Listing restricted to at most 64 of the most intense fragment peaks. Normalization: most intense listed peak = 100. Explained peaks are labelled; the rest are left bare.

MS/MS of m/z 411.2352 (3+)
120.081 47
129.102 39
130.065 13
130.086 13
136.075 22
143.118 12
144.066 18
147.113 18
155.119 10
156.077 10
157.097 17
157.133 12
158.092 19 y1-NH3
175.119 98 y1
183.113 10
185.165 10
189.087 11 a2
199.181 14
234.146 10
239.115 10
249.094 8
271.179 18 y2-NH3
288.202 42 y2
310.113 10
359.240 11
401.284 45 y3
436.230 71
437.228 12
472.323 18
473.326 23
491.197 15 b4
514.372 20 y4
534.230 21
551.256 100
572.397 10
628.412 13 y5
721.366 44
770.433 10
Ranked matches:
  DTHHLNIILR | 0.99
Modifications: none
Theoretical neutral mass: 1230.6833 Da
Intensity explained: 31%
From protein: histidine kinase (rssA, B4EYZ4)
Neutral mass: 1230.684 Da

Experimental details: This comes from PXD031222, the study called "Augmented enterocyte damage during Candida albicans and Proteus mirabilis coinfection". The study covers Candida albicans and Proteus mirabilis HI4320. Recorded for this sample: strain: HI4320; medium: KBM cell culture medium; treatment: none (unconditioned medium); time: 5 h. Digested with trypsin. Acquisition was done on Q Exactive HF.